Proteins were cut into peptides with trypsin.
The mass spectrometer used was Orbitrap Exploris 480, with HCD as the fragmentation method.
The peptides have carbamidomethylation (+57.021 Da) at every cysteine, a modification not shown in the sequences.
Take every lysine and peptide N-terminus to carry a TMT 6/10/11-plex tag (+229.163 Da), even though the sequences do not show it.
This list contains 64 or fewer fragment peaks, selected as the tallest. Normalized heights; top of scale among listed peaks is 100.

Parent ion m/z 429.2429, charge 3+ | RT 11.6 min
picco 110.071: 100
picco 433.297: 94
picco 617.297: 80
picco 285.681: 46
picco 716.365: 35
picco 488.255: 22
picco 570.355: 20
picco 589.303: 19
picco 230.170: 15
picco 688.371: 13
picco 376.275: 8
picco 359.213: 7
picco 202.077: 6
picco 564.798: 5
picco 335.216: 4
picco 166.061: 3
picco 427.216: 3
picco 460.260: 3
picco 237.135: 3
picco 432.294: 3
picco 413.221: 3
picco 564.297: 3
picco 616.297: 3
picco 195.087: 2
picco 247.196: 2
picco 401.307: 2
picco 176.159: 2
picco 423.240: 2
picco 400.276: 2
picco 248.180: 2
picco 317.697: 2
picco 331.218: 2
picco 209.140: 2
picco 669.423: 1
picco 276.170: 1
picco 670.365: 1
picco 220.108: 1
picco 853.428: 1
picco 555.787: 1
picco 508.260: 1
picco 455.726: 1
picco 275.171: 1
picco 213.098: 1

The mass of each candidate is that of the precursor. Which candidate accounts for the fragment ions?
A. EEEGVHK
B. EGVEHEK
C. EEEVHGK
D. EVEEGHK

Answer: C

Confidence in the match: 99%
Fragment matches:
376.275,y1
433.297,y2
570.355,y3
285.681,y3++
669.423,y4
335.216,y4++
359.213,b1
488.255,b2
617.297,b3
716.365,b4
853.428,b5
427.216,b5++
455.726,b6++
331.218,a1
460.260,a2
589.303,a3
688.371,a4
423.240,parent-H2O+++
195.087,int. HG
209.140,int. VH-CO
237.135,int. VH
110.071,immonium H
230.170,tag ion